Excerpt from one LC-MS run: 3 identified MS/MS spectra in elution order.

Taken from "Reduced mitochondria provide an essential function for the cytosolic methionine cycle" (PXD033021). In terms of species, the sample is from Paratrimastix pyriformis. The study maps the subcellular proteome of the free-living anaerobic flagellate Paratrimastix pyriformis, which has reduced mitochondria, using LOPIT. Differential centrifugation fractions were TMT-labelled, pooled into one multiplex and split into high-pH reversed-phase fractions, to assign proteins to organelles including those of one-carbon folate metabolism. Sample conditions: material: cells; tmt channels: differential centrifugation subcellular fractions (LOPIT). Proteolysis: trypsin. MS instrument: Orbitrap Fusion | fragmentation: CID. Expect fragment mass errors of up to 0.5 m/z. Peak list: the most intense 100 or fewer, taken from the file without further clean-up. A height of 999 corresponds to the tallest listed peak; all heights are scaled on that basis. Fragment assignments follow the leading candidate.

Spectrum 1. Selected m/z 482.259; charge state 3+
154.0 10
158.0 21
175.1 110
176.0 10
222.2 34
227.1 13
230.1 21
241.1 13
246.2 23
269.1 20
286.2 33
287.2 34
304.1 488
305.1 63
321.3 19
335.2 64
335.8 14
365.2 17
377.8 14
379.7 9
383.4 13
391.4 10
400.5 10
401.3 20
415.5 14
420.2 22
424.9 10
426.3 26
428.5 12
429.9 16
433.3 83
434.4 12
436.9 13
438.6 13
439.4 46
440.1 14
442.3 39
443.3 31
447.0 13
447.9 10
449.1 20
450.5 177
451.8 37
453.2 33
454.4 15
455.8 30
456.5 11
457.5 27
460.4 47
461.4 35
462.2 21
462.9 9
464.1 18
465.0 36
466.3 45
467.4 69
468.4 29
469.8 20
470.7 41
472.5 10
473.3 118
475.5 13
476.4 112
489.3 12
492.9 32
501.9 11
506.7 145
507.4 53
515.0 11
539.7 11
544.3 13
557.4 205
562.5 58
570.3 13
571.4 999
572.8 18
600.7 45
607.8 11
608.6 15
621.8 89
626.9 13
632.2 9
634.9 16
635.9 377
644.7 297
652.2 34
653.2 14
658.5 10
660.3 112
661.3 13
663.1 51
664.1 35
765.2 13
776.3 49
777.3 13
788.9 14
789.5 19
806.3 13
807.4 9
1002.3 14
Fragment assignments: y1 175.1 | y2 304.1 | y6 776.3 | y7^2 453.2 | b1 287.2 | b2^2 222.2 | b4^2 335.2 | b6^2 442.3 | b7^2 506.7 | b8^2 571.4 | b9^2 635.9 | y1-NH3 158.0 | y2-H2O 286.2 | b2-NH3 426.3 | b4-NH3 652.2 | y3 or b6-H2O^2 433.3 | p-H2O^3 476.4 | b4-NH3 isotope 653.2 | y6 isotope 777.3
Best hit: (tmt)-GRPELTEEQ(deam)R (99%)
Monoisotopic mass: 1443.7521 Da; Bond coverage: 8 of 9; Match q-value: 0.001; Observed mass: 1443.755 Da

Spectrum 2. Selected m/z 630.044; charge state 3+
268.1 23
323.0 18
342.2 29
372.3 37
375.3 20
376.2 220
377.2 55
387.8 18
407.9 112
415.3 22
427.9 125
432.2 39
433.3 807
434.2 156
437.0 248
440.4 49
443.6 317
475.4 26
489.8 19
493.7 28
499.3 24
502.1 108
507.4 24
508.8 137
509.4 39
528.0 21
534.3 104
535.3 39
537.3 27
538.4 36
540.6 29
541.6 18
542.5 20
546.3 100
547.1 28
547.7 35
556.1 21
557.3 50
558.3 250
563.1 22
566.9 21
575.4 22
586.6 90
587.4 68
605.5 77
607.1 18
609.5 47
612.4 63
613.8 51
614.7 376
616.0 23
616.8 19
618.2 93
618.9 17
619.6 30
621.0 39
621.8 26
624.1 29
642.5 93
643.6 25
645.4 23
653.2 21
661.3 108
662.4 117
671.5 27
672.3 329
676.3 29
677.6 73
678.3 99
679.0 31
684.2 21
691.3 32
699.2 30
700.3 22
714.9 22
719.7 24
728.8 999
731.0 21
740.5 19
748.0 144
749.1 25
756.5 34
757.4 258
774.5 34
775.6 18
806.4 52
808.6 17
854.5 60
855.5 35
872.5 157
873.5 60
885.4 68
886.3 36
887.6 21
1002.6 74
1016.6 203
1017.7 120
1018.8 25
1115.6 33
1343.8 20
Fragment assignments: y1 376.2 | y2 433.3 | y3 534.3 | y5 662.4 | y7 872.5 | y7^2 437.0 | y8^2 502.1 | b3 499.3 | b6^2 407.9 | b7^2 443.6 | b8 1016.6 | b8^2 508.8 | b9^2 557.3 | b11^2 642.5 | b12^2 678.3 | b13^2 728.8 | y2-H2O 415.3 | y5-NH3 645.4 | y7-H2O^2 427.9 | b14-H2O^2 748.0 | y1 isotope 377.2 | y2 isotope 434.2 | y3 isotope 535.3 | y7 isotope 873.5 | b8 isotope 1017.7
Best hit: (tmt)-AVVMLAAMPLGATGK(tmt) (99%)
Monoisotopic mass: 1887.1091 Da; Bond coverage: 10 of 14; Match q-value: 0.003; Observed mass: 1887.110 Da

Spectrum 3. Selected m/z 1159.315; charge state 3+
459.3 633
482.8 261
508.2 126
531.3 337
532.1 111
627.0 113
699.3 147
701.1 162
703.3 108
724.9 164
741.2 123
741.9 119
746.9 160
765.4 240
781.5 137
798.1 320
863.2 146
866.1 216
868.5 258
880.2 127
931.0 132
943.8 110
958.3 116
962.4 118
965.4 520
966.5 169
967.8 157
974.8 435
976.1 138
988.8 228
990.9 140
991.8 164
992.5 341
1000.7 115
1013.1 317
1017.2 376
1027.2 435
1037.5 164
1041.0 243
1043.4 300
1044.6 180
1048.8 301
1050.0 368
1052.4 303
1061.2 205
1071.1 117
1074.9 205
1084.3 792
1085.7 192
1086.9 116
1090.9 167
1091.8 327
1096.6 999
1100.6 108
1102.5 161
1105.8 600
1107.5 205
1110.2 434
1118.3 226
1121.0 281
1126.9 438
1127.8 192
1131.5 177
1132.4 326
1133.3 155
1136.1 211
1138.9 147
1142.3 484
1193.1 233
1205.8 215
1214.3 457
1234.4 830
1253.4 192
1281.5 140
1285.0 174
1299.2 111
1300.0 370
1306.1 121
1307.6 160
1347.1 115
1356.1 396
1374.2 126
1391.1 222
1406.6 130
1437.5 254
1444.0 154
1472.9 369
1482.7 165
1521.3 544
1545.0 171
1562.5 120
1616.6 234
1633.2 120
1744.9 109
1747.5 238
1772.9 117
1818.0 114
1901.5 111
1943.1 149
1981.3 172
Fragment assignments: y5 531.3 | y7 765.4 | y9 991.8 | y10 1048.8 | y11 1105.8 | b3 459.3 | b9 965.4 | b22^2 1136.1 | b24^2 1214.3 | b26^2 1299.2 | b27^2 1356.1 | b28^2 1437.5 | b29^2 1472.9 | b20-H2O^2 1027.2 | b30-H2O^2 1521.3 | b9 isotope 966.5
Best hit: (tmt)-SAAPAAPAVPITN(deam)GLPLAIDAEVGGLLYADGALR as its M+1 isotope (85%)
Monoisotopic mass: 3473.8973 Da; Bond coverage: 10 of 33; Observed mass: 3474.923 Da (M+1 peak)